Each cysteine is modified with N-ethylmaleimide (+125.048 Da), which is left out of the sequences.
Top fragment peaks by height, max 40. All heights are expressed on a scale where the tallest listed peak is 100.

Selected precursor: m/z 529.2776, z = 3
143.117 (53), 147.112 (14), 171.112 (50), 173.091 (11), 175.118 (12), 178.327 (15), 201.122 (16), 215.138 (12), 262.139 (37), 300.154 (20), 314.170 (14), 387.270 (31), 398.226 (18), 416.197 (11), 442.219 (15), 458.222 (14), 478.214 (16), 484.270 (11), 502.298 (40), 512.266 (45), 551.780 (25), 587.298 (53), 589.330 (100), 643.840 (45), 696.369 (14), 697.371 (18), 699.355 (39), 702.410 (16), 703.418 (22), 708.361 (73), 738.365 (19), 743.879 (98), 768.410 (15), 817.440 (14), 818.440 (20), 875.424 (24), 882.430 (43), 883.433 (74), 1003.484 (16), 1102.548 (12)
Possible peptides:
1) VAELAVQHFITDDK (0.99)
Modifications: none
Molecular formula: C71H112N18O23
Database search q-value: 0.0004
Precursor neutral mass: 1584.811 Da
Order not fixed by the main ion series: F9-I10, T11-D12
Peaks accounted for:
| m/z | ion |
|---|---|
| 143.12 | a2 |
| 147.11 | y1 |
| 171.11 | b2 |
| 215.14 | IT internal |
| 262.14 | y2 |
| 300.15 | b3 |
| 314.17 | AEL internal |
| 478.21 | y4 |
| 484.27 | b5 |
| 551.78 | y9(2+) |
| 587.30 | y10(2+) |
| 643.84 | y11(2+) |
| 699.36 | y12-18(2+) |
| 708.36 | y12(2+) |
| 738.37 | y6 |
| 743.88 | y13(2+) |
| 875.42 | y7 |
| 1003.48 | y8 |
| 1102.55 | y9 |
Further peaks fit a co-eluting peptide: TTAHLTAADLSDLVR, 3+, precursor 528.62. Ions: y1 175.12, y3 387.27, y4 502.30, y5 589.33, b7 696.37, y6 702.41, y7 817.44, b9 882.43

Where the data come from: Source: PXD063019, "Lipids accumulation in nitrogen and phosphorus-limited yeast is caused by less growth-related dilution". Organisms in this study: Yarrowia lipolytica and Rhodotorula toruloides. Sample details: strain: IFO0880; material: cells; method: label-free data-dependent acquisition, Orbitrap Fusion Lumos. Protein digestion was performed with trypsin. Ion dissociation was performed by HCD.